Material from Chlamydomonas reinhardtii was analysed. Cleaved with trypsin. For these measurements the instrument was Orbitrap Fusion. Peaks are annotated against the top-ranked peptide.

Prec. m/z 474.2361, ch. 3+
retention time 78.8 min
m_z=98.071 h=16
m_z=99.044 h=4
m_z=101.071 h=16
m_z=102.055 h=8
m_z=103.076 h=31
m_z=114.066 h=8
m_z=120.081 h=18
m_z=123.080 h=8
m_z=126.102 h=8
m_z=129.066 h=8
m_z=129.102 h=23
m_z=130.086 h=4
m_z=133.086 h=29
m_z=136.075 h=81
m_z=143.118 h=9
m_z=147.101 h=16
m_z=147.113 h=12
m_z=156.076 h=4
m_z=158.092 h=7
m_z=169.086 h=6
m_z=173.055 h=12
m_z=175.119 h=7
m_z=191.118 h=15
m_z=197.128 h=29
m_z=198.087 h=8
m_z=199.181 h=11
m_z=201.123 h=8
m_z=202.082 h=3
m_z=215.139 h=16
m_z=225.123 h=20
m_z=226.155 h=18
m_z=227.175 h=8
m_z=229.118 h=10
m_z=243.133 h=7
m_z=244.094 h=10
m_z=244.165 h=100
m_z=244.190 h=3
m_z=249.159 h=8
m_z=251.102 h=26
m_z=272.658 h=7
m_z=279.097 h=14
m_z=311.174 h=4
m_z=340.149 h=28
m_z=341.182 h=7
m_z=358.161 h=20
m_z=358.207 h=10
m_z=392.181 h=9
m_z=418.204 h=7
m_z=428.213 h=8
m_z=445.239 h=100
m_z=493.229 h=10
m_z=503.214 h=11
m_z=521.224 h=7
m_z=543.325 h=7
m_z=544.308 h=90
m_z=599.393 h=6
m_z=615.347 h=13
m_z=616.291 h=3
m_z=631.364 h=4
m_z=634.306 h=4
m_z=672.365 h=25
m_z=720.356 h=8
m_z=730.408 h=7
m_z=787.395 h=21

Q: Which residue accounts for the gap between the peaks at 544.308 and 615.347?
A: The residue matching the gap of 71.039 is alanine (A), residue mass 71.037.

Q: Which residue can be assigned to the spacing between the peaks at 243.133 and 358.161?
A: Measured gap 115.028 versus residue mass 115.027: a match to aspartate (D).

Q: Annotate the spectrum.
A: 147.11 is y_1 +K | 244.17 is y_2 +P | 358.21 is y_3 +N | 445.24 is y_4 +S | 544.31 is y_5 +V | 272.66 is y_5++ | 615.35 is y_6 +A | 672.37 is y_7 +G | 787.40 is y_8 +D | 243.13 is b_2 +EL | 358.16 is b_3 +D | 521.22 is b_4 +Y | 634.31 is b_5 +L | 129.10 is y_1-H2O | 130.09 is y_1-NH3 | 226.16 is y_2-H2O | 341.18 is y_3-NH3 | 428.21 is y_4-NH3 | 225.12 is b_2-H2O | 340.15 is b_3-H2O | 503.21 is b_4-H2O | 616.29 is b_5-H2O | 102.06 is a_1 | 215.14 is a_2 | 493.23 is a_4 | 101.07 is int(GA-CO) | 129.07 is int(GA) | 173.06 is int(DG) | 201.12 is int(LD-CO) | 202.08 is int(SN) | 229.12 is int(LD) | 244.09 is int(DGA) | 251.10 is int(DY-CO) | 279.10 is int(DY) | 392.18 is int(LDY) | 136.08 is immonium Y

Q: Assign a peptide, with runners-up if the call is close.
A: ELDYLDGAVSNPK (99%)